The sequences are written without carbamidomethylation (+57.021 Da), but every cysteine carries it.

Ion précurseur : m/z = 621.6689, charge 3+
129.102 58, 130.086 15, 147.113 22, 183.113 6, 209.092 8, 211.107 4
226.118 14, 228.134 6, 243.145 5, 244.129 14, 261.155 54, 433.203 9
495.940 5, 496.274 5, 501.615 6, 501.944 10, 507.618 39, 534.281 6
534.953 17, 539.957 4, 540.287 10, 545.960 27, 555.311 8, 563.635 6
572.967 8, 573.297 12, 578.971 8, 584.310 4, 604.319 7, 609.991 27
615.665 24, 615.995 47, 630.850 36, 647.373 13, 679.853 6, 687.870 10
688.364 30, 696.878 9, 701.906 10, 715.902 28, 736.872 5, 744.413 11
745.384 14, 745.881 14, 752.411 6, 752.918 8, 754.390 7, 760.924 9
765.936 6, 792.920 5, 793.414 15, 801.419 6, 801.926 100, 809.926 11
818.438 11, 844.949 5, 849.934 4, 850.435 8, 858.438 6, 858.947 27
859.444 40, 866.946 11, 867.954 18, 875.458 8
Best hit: LNN(deam)GRVANLRIAHGDNK
Conf.: almost certain
Modifications: deamidation on N3 | Explained intensity: 65% | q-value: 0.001
Assigned peaks: 129.102 y1-H2O; 130.086 y1-NH3; 147.113 y1; 211.107 b2-NH3; 228.134 b2; 243.145 y2-H2O; 244.129 y2-NH3; 261.155 y2; 433.203 y4; 507.618 y14³⁺; 545.960 y15³⁺; 555.311 b10²⁺; 615.665 precursor-H2O³⁺; 615.995 precursor-NH3³⁺; 647.373 b12²⁺; 715.902 b13²⁺; 744.413 b14²⁺; 752.411 y14-NH3²⁺; 752.918 y14-NH3²⁺ 13C; 754.390 y7; 760.924 y14²⁺; 792.920 b15-H2O²⁺; 793.414 b15-NH3²⁺; 801.926 b15²⁺; 809.926 y15-NH3²⁺; 818.438 y15²⁺; 850.435 b16-NH3²⁺; 858.947 b16²⁺; 859.444 b16²⁺ 13C; 866.946 y16-NH3²⁺; 875.458 y16²⁺

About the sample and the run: Digestion enzyme: trypsin. Instrument and fragmentation method: Orbitrap Exploris 480, HCD.